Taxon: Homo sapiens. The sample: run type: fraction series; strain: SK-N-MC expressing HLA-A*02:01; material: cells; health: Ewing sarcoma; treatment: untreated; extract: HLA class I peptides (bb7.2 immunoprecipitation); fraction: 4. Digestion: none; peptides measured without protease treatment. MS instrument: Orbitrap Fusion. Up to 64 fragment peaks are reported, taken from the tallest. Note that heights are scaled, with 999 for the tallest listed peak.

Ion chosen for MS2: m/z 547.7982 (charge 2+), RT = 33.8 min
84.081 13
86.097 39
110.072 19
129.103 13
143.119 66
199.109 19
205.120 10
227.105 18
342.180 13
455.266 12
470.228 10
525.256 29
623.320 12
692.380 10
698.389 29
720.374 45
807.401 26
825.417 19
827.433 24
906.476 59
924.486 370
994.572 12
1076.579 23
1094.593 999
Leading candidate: GIPEKDLHSV [0.99]
PTMs: none | Calculated mass: 1093.5768 Da | Mass error: +4.6 ppm | Explained intensity: 90% | Protein: Polyamine-modulated factor 1 (PMF1, Q6P1K2) | Residues: 127-136 | Order not fixed by the main ion series: G1-I2, K5-D6, S9-V10
Peak identities:
205.120 y2
342.180 y3
455.266 y4
698.389 y6
827.433 y7
924.486 y8
906.476 y8-H2O
143.119 a2
1094.593 precursor
470.228 int(PEKD)
720.374 int(PEKDLH)
84.081 imm(K-NH3)
86.097 imm(L/I)
110.072 imm(H)